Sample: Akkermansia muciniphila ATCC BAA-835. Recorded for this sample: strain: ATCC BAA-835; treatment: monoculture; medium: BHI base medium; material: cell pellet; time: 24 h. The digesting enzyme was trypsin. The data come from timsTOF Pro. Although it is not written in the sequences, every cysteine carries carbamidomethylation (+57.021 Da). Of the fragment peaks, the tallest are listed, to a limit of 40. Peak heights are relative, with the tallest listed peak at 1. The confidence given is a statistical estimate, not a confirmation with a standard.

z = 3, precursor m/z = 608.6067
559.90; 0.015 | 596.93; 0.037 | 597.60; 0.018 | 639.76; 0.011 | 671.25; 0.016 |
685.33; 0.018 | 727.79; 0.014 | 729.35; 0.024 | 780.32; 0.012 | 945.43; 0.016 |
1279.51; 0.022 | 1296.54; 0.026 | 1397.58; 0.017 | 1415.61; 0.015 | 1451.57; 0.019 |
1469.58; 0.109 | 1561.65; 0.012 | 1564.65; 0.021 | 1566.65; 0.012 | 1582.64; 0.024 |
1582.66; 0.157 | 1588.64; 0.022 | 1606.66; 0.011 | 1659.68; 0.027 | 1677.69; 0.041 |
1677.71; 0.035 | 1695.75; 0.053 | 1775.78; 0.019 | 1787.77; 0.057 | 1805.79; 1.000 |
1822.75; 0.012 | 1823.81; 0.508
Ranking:
  QLLGNESVSESNFYAK, carrying a calcium ion in place of two protons (+37.947 Da) at an undetermined site, 0.90
Protein match: Prepilin-type N-terminal cleavage/methylation domain-containing protein (Amuc_0394, B2UNC1) | Residues: 105-120 | Protein's organism: Akkermansia muciniphila | Neutral mass: 1822.798 Da
Annotation:
y6	729.35
y8	945.43
b12-NH3	1279.51
b12	1296.54
y13-H2O	1451.57
y13	1469.58
y14-H2O	1564.65
y14	1582.66
b14-H2O	1588.64
b14	1606.66
b15-H2O	1659.68
b15	1677.71
y15	1695.75
prec	1823.81